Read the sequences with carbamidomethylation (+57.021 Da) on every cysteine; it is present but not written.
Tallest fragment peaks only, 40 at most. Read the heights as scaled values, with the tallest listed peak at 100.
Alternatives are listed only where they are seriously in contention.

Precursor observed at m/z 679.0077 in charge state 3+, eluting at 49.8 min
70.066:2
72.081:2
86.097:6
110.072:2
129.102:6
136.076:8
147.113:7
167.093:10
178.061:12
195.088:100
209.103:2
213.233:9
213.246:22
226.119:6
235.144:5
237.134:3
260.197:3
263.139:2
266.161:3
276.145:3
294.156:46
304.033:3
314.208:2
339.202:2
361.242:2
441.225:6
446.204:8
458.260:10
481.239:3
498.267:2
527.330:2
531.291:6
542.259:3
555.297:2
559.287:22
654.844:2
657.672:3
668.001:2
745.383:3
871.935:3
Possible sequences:
1) GHVFSAEQRPGTPM[+15.9949]YTLK | 0.90
Formula: C90H139N25O27S | Calculated monoisotopic mass: 2033.9993 Da | Bond coverage: 6 of 17 | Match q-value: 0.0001 | Neutral mass: 2034.001 Da | Residues the ladder does not order: G1-H2, S5-Y15
Fragment ions: 70.07: P immonium, 72.08: V immonium, 86.10: L/I immonium, 110.07: H immonium, 129.10: y1-H2O, 136.08: Y immonium, 147.11: y1, 167.09: a2, 195.09: b2, 237.13: internal HV, 260.20: y2, 266.16: a3, 276.15: b3-H2O, 294.16: b3, 361.24: y3, 441.23: b4, 657.67: prec-CH4SO^3, 745.38: y13-H2O^2

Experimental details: The sample derives from Cryptococcus neoformans VNI. Cells were broken by bead beating in lysis buffer and the cytoplasmic extract was cleaned on a concentrator gel. Proteins were reduced, alkylated and digested in-gel with trypsin. Label-free nanoLC-MS/MS was run on an EASY-nLC1000 with a Q Exactive HF. Conditions of this sample: strain: clinical isolate 2807 (VNI); material: cytoplasmic protein extract of yeast cells; medium: minimal medium. The proteins underwent trypsin digestion. Mass spectrometer: Q Exactive HF.